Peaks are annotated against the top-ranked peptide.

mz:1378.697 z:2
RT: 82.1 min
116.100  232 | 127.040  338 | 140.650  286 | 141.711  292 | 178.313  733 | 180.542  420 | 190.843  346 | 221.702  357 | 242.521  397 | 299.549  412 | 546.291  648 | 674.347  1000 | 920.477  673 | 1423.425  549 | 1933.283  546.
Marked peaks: 546.291 = y6, 674.347 = y8 +GA, 920.477 = y10 +FV
Peptide: IQTQVFQALYTTNDNVFVGAPTGSGK [60%]
Measured neutral mass: 2755.379 Da

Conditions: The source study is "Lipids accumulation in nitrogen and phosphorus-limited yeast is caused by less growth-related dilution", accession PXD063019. Species listed for the study: Yarrowia lipolytica and Rhodotorula toruloides. Recorded for this sample: strain: IFO0880; material: cells; method: label-free data-dependent acquisition, Orbitrap Fusion Lumos. The digesting enzyme was trypsin. The technique used to fragment the peptides was HCD.